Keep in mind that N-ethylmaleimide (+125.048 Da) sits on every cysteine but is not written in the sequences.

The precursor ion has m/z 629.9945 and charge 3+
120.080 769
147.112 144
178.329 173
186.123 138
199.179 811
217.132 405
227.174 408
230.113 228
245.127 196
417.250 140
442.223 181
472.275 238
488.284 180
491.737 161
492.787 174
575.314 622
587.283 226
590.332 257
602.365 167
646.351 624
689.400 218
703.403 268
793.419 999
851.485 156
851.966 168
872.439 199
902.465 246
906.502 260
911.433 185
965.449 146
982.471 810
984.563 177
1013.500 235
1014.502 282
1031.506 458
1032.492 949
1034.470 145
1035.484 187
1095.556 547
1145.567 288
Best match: NVLEHGNFAIFASALER [90%]
Chemical formula: C85H130N24O25 | Precursor error: -1.2 ppm | Matched intensity: 43% | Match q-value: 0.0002 | Observed mass: 1886.962 Da
Peaks accounted for: {"793.419": "y7", "982.471": "b9", "120.080": "imm F", "646.351": "y6", "575.314": "y5", "1095.556": "b10", "906.502": "y8", "230.113": "ASA internal", "911.433": "b8", "488.284": "y4", "491.737": "b9(2+)", "965.449": "b9-NH3", "186.123": "a2"}

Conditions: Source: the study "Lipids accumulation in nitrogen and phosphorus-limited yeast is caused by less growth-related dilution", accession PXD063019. Organisms in this study: Yarrowia lipolytica and Rhodotorula toruloides. Sample conditions: strain: IFO0880; material: cells; method: label-free data-dependent acquisition, Orbitrap Fusion Lumos. Proteolysis was carried out with trypsin. Fragmentation type: HCD.